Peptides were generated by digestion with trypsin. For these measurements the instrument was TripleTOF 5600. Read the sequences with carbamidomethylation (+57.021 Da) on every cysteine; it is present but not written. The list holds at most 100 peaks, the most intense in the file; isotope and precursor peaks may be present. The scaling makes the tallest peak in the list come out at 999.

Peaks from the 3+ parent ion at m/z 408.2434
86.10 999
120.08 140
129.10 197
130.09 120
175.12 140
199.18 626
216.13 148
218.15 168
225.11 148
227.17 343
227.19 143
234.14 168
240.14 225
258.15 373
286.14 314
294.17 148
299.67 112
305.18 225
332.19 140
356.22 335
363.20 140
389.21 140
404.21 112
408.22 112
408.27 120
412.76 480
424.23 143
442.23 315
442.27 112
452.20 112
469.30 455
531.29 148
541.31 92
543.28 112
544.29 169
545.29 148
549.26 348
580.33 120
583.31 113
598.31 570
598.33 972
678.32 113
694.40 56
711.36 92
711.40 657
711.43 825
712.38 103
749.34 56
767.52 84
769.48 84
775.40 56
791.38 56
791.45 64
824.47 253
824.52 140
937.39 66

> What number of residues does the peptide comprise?
It contains 12 residues.

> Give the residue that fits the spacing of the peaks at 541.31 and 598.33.
The peaks are 57.02 apart, matching glycine (G) with residue mass 57.02.

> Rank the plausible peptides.
#1 DGLLIIGVHSAK (very strong)

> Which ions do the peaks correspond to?
218.15 y2, 305.18 y3, 541.31 y5, 598.33 y6, 299.67 y6 2+, 711.40 y7, 356.22 y7 2+, 824.52 y8, 412.76 y8 2+, 469.30 y9 2+, 286.14 b3, 129.10 y1-H2O, 130.09 y1-NH3, 424.23 y4-H2O, 580.33 y6-H2O, 694.40 y7-NH3, 258.15 a3, 86.10 immonium L/I

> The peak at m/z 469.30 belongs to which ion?
Peak m/z 469.30 -> y9 2+: the last 9 residues (LIIGVHSAK), charge 2+.